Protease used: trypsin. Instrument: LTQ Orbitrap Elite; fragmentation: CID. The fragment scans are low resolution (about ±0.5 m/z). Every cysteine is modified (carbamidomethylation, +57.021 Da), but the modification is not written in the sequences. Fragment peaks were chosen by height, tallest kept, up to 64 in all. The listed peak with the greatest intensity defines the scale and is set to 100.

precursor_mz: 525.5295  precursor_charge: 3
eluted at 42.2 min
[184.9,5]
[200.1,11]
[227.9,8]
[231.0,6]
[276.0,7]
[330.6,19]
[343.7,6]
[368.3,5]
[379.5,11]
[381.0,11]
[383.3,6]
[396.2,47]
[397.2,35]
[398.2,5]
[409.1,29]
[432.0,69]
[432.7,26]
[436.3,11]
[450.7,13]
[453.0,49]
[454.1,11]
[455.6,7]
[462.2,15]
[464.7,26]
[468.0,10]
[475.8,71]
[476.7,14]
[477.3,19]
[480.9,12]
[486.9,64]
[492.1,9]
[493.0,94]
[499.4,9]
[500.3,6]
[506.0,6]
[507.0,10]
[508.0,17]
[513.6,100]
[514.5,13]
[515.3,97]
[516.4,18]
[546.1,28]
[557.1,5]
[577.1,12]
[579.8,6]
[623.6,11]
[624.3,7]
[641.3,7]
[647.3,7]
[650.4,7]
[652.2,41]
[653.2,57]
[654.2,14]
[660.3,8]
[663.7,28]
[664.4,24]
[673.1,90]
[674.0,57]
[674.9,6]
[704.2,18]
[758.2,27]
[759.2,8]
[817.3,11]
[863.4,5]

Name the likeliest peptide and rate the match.
DDDAETGLT[Phospho]DGEEK [confident, 99%]

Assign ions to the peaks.
  515.3 y9²⁺
  493.0 precursor-H3PO4³⁺
  673.1 y12²⁺
  409.1 b8²⁺
  546.1 b5
  758.2 y6
  464.7 y8²⁺
  704.2 b7
  462.2 y4
  450.7 b9-H3PO4²⁺
  577.1 y5
  817.3 b8
  436.3 y7²⁺
  660.3 y6-H3PO4
  759.2 y6 isotope
  647.3 b6
  641.3 b12-H2O²⁺
  276.0 y2
  650.4 b12²⁺
  343.7 b7-H2O²⁺
  579.8 y10²⁺
  231.0 b2
  557.1 b10²⁺

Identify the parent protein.
Synaptotagmin-1 (Syt1, P46096), residues 120 to 133.